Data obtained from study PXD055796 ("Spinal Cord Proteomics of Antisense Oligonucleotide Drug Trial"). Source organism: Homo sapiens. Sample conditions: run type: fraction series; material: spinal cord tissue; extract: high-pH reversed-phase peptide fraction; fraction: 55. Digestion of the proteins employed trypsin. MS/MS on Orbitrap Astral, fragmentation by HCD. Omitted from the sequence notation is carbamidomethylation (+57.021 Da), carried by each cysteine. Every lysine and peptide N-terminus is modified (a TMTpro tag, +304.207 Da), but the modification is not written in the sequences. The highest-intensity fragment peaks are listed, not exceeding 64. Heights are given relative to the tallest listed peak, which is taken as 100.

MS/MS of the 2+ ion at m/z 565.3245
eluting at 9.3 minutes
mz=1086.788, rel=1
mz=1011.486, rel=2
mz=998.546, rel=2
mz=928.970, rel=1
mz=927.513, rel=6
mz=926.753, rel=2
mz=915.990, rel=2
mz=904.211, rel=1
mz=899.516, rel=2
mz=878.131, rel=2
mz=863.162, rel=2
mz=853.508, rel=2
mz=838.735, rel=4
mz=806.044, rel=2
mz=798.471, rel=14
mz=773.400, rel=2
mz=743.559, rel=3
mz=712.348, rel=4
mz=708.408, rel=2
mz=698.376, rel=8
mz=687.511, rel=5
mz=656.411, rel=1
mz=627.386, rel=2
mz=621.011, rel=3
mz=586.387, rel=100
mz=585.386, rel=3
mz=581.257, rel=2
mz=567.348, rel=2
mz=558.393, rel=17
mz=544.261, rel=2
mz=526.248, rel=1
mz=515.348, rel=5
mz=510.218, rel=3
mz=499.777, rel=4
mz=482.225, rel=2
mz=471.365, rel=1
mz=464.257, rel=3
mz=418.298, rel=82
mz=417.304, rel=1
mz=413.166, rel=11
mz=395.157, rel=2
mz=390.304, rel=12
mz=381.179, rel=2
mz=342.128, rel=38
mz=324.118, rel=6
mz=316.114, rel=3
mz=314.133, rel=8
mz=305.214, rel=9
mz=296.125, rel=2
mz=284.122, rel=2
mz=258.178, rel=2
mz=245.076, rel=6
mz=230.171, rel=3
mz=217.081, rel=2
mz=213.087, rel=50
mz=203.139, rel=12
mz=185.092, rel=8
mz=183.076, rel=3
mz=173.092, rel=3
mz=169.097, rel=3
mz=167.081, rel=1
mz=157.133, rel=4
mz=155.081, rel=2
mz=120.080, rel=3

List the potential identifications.
LPAPDEAI [very strong]

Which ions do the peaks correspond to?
{"169.097": "internal PA", "185.092": "internal PD-CO", "203.139": "y2+", "213.087": "internal PD", "217.081": "internal DE-CO", "245.076": "internal DE", "284.122": "internal APD", "305.214": "whole tag", "316.114": "internal DEA", "324.118": "internal PDE-H2O", "342.128": "internal PDE", "381.179": "internal PAPD", "390.304": "a1+", "413.166": "internal APDE", "418.298": "b1+", "510.218": "internal PAPDE", "515.348": "b2+", "526.248": "y5-H2O+", "544.261": "y5+", "558.393": "a3+", "581.257": "internal PAPDEA", "586.387": "b3+", "712.348": "y7+", "798.471": "b5+", "899.516": "a6+", "927.513": "b6+", "998.546": "b7+"}

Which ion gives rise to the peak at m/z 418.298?
The peak at m/z 418.298 is the ion b1+, which here means the first residue (L), charge 1+.

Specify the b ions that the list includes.
b1, b2, b3, b5, b6 and b7.

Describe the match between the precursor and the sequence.
The calculated value is m/z 565.3248, and the resulting error is -0.6 ppm.

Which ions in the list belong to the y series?
y2, y5 and y7.